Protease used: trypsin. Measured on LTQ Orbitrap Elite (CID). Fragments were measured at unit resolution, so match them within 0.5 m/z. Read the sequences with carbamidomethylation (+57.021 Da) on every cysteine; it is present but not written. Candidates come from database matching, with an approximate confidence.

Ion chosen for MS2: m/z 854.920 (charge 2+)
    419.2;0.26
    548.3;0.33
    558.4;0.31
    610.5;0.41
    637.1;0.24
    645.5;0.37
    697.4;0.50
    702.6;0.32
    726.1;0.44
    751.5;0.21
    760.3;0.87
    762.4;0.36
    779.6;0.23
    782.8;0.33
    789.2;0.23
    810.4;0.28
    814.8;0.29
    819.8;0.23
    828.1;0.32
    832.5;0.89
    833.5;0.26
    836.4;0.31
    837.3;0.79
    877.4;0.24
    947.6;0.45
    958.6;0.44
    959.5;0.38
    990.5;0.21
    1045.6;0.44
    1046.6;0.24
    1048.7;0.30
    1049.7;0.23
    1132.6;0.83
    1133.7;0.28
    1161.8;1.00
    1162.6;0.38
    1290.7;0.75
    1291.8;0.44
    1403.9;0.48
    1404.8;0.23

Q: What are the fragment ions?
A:
419.2  y4+
548.3  y5+ +E
762.4  y7+ +TL
877.4  y8+ +D
990.5  y9+ +I
832.5  b7+
947.6  b8+ +D
1048.7  b9+ +T
1161.8  b10+ +L
1290.7  b11+ +E
1403.9  b12+ +I
637.1  b11-H2O++
779.6  b14-H2O++
702.6  b12++ or b6-NH3+
833.5  b7+ isotope
1049.7  b9+ isotope
1162.6  b10+ isotope
1291.8  b11+ isotope
1404.8  b12+ isotope

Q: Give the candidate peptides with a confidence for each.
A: FKELSNIDTLEIDGD 99%